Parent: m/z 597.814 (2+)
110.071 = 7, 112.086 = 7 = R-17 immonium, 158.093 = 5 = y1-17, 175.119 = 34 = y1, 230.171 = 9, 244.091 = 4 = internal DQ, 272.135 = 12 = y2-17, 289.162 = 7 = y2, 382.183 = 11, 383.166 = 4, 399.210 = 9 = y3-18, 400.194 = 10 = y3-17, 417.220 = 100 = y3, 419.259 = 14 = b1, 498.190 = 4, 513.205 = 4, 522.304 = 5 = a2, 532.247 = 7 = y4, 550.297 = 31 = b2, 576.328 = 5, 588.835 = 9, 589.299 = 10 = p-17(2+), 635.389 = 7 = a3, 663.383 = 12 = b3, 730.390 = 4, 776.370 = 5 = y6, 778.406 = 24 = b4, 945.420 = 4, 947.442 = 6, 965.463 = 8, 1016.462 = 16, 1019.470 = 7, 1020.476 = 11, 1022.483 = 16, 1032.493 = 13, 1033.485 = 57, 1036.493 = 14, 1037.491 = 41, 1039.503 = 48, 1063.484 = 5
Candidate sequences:
* (+304.21)-NMIDQNR: 0.99
PTMs: a TMTpro tag on the N-terminus | Molecular formula: C42[13C]7H84N14[15N]2O16S | Theoretical neutral mass: 1193.6147 Da | Explained intensity: 50% | Bond coverage: 6 of 6 | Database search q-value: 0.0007 | Measured neutral mass: 1193.613 Da | Order not shown by the fragments: none

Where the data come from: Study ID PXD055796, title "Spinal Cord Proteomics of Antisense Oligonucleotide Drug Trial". The sample originates from Homo sapiens. Conditions of this sample: run type: fraction series; material: spinal cord tissue; extract: high-pH reversed-phase peptide fraction; fraction: 60. Proteins were proteolysed with trypsin. Run on Orbitrap Astral, fragmented with HCD.